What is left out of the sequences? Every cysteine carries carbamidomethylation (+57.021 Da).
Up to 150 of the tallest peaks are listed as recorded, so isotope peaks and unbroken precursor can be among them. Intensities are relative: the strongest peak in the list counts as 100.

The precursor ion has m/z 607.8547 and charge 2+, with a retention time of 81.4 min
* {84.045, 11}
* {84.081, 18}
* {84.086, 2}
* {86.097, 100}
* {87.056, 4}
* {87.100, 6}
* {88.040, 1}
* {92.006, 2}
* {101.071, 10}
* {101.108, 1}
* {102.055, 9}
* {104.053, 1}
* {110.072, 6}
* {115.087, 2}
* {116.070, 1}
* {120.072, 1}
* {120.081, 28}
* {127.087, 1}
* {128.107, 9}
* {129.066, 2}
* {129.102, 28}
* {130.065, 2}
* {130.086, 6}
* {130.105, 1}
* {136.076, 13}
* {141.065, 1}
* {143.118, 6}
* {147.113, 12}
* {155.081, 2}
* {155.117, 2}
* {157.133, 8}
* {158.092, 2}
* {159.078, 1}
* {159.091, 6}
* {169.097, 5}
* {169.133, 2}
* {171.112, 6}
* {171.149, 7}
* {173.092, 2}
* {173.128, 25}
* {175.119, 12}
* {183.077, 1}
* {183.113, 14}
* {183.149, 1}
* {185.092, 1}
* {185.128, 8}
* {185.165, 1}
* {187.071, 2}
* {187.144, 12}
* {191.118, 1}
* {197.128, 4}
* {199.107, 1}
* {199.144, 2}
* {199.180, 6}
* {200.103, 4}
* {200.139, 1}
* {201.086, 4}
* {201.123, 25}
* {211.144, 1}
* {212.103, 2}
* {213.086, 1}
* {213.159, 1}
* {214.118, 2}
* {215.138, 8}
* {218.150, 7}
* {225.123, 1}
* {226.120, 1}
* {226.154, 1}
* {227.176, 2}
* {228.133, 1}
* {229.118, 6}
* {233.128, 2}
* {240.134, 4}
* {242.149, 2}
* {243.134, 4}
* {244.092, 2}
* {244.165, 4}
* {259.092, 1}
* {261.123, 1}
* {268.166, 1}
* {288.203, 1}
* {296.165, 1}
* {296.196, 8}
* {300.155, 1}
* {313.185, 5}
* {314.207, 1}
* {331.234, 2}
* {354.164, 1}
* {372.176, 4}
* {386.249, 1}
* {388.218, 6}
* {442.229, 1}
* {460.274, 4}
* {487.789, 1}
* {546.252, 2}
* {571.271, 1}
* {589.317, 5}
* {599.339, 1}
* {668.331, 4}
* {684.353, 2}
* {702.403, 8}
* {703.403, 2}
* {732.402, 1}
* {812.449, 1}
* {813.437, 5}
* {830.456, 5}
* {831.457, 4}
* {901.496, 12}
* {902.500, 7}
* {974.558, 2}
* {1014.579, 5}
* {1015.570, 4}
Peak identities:
mz,ion
84.045,imm(E-H2O)
84.081,imm(K-NH3)
86.097,imm(L/I)
87.100,imm(L/I) isotope
101.071,imm(Q)
101.108,imm(K)
102.055,imm(E)
129.102,y1-H2O
130.086,y1-NH3
130.105,y1-H2O isotope
147.113,y1
157.133,internal-LA-CO
173.128,a2
183.113,b2-H2O
185.128,internal-LA
187.144,internal-TL-CO
197.128,internal-TL-H2O
200.103,internal-AQ
200.139,y2-H2O
201.123,b2
215.138,internal-TL
218.150,y2
225.123,internal-LE-H2O
242.149,internal-QL
243.134,internal-LE
259.092,internal-EE
296.196,b3-H2O
313.185,internal-LAQ
314.207,b3
331.234,y3
354.164,internal-LEE-H2O
372.176,internal-LEE
442.229,internal-AQLE
460.274,y4
589.317,y5
599.339,precursor-NH3²⁺
702.403,y6
703.403,y6 isotope
812.449,y7-H2O
813.437,y7-NH3
830.456,y7
831.457,y7 isotope
901.496,y8
902.500,y8 isotope
1014.579,y9
Sequence: VTLAQLEEIAK
Est. probability: 0.99
Runners-up: nothing close
Modified residues: none

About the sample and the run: Digestion protease: trypsin. The instrument in this experiment was Q Exactive.